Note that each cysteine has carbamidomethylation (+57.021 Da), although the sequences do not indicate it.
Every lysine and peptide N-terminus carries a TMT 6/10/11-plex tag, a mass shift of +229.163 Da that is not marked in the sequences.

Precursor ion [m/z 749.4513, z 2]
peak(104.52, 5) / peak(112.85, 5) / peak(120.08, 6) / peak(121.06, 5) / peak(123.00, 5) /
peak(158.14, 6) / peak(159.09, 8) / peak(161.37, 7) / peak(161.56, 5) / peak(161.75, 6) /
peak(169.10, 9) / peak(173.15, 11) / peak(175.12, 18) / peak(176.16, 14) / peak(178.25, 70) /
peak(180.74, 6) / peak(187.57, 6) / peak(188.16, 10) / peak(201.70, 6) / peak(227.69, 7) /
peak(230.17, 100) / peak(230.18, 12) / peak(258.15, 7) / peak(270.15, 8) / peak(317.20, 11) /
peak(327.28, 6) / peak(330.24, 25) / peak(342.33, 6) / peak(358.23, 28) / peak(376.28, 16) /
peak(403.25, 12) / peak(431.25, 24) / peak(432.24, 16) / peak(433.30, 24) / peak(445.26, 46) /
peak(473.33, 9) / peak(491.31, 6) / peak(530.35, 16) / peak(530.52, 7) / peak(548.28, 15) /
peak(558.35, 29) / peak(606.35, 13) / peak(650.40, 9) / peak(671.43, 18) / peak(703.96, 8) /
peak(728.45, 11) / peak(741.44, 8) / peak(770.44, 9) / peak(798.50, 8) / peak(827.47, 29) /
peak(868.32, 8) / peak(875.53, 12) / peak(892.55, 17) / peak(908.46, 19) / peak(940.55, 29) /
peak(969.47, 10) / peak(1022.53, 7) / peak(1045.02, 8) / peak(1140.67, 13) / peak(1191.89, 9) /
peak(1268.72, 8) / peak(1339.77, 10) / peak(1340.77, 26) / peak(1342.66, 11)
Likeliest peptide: QSILGFW(kyn)GK
Reliability: 90%
Elemental formula: C65[13C]8H114N14[15N]2O17
Calculated mass: 1496.8757 Da
Mass error: +8.2 ppm
Matched intensity: 46%
Cleavages seen: 8 of 8
From protein: Flagellar M-ring protein (Dhaf_4150, B8FTR6)
Organism: Desulfitobacterium hafniense
Stretches of unproven order: none
Peak identities: imm. F (120.08) | imm. W (159.09) | intact tag (230.17) | a1+ (330.24) | b1+ (358.23) | y1+ (376.28) | y2+ (433.30) | b2+ (445.26) | a3+ (530.35) | b3+ (558.35) | y3-NH3+ (606.35) | b4+ (671.43) | b5+ (728.45) | y4+ (770.44) | y5+ (827.47) | b6+ (875.53) | y6+ (940.55) | y8+ (1140.67)

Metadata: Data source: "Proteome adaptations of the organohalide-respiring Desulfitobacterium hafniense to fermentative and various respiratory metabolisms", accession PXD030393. Source species: Desulfitobacterium hafniense DCB-2. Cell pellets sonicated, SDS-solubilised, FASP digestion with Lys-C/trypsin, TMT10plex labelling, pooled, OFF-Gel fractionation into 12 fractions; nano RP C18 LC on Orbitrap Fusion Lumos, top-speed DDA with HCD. The digest was prepared with trypsin. Peptides were fragmented with HCD and the spectra were recorded on Orbitrap Fusion Lumos.